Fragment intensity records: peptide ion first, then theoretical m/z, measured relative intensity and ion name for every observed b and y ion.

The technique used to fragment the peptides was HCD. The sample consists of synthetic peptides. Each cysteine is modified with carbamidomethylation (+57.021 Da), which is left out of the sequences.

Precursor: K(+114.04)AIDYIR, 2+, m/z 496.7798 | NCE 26
175.1190   12 (y1); 288.2030   7 (y2); 314.1823   26 (b2)
427.2664   22 (b3); 451.2664   25 (y3); 542.2933   9 (b4)
566.2933   47 (y4); 679.3774   100 (y5); 705.3566   5 (b5)
750.4145   44 (y6); 818.4407   5 (b6)

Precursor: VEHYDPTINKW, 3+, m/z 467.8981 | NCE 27
205.0972   8 (y1); 229.1183   12 (b2); 280.6632   8 (y4++)
322.6374   34 (b5++); 333.1921   24 (y2); 366.1772   20 (b3)
371.1638   11 (b6++); 379.7134   29 (y6++); 421.6876   12 (b7++)
447.2350   59 (y3); 529.2405   8 (b4); 560.3191   66 (y4)
587.2880   2 (y9++); 599.2986   6 (b10++); 644.2675   100 (b5)
651.8093   4 (y10++); 661.3668   20 (y5); 741.3203   15 (b6)
758.4196   12 (y6); 842.3679   21 (b7)

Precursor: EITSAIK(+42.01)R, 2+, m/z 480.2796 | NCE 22
175.1190   15 (y1); 243.1339   38 (b2); 265.1765   1 (y4++)
308.6925   10 (y5++); 344.1816   9 (b3); 345.2245   37 (y2)
359.2163   67 (y6++); 415.7584   3 (y7++); 431.2137   1 (b4)
458.3085   65 (y3); 502.2508   3 (b5); 529.3456   46 (y4)
615.3348   1 (b6); 616.3777   62 (y5); 717.4254   100 (y6)
785.4404   1 (b7)

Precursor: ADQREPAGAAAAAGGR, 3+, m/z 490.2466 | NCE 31
175.1190   7 (y1); 187.0713   4 (b2); 216.1217   4 (y5++)
232.1404   2 (y2); 251.6402   3 (y6++); 287.1588   2 (y7++)
289.1619   31 (y3); 300.6404   2 (b5++); 315.1299   1 (b3)
349.1668   5 (b6++); 360.1990   72 (y4); 384.6854   5 (b7++)
413.1961   26 (b8++); 431.2361   100 (y5); 448.7147   47 (b9++)
471.2310   5 (b4); 484.2332   35 (b10++); 502.2732   84 (y6)
519.7518   9 (b11++); 555.2703   2 (b12++); 573.3104   45 (y7)
577.8049   4 (y13++); 600.2736   15 (b5); 641.8342   10 (y14++)
644.3475   8 (y8); 697.3264   5 (b6); 699.3477   3 (y15++)
701.3689   23 (y9); 768.3635   13 (b7); 772.4060   4 (y10)
825.3849   29 (b8); 896.4221   34 (b9); 967.4592   15 (b10)
1038.4963   3 (b11)

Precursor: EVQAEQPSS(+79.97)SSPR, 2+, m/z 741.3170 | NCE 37
175.1190   21 (y1); 229.1183   19 (b2); 272.1717   50 (y2)
357.1768   76 (b3); 359.2037   29 (y3); 399.1631   19 (y7++)
428.2140   32 (b4); 446.2358   44 (y4); 613.2341   12 (y5)
797.3189   100 (y7); 1253.5157   13 (y11)

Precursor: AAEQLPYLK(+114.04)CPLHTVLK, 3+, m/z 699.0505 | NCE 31
143.0815   16 (b2); 147.1128   11 (y1); 260.1969   8 (y2)
272.1241   9 (b3); 359.2653   3 (y3); 400.1827   14 (b4)
404.2580   2 (y7++); 460.3130   6 (y4); 484.2733   3 (y8++)
513.2667   7 (b5); 597.3719   4 (y5); 605.3423   7 (y9++)
661.8843   10 (y10++); 743.4160   10 (y11++); 791.9423   100 (y12++)
807.5087   11 (y7); 848.4844   20 (y13++); 912.5137   3 (y14++)
967.5394   14 (y8); 977.0350   2 (y15++); 1209.6772   6 (y9)
1322.7614   2 (y10); 1582.8774   3 (y12)

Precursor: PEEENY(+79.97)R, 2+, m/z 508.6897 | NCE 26
175.1190   17 (y1); 227.1026   79 (b2); 356.1452   18 (b3)
532.1915   18 (y3); 790.2767   100 (y5); 919.3193   63 (y6)

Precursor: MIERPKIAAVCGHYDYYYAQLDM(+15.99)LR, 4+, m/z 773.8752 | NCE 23
332.1783   5 (y5++); 396.2076   14 (y6++); 431.7262   18 (y7++)
435.2384   9 (y3); 513.2579   9 (y8++); 550.2654   64 (y4)
581.2886   18 (b15+++); 635.6431   32 (b16+++); 663.3494   68 (y5)
689.9975   36 (b17+++); 744.3519   27 (b18+++); 768.0309   36 (b19+++)
791.4080   64 (y6); 810.7172   18 (b20+++); 848.4119   9 (b21+++)
862.4451   50 (y7); 871.4293   14 (b15++); 952.9609   36 (b16++)
1025.5084   23 (y8); 1034.4926   100 (b17++); 1116.0243   36 (b18++)
1151.5428   18 (b19++); 1215.5721   14 (b20++)

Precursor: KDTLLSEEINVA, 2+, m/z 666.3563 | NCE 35
189.1234   33 (y2); 244.1292   24 (b2); 303.1663   4 (y3)
345.1768   7 (b3); 458.2609   17 (b4); 458.7347   6 (b8++)
545.2930   3 (y5); 571.3450   47 (b5); 621.8325   6 (b11++)
658.3770   13 (b6); 787.4196   24 (b7); 916.4622   100 (b8)
1029.5463   41 (b9); 1143.5892   46 (b10)

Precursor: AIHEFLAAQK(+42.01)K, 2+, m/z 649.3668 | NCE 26
147.1128   4 (y1); 185.1284   1 (b2); 317.2183   8 (y2)
322.1874   20 (b3); 445.2769   4 (y3); 451.2299   14 (b4)
516.3140   10 (y4); 557.3062   100 (y9++); 576.3140   2 (b10++)
587.3511   15 (y5); 598.2984   9 (b5); 613.8482   5 (y10++)
700.4352   12 (y6); 711.3824   8 (b6); 782.4196   7 (b7)
847.5036   23 (y7); 853.4567   5 (b8); 976.5462   26 (y8)
981.5153   4 (b9); 1113.6051   7 (y9); 1151.6207   3 (b10)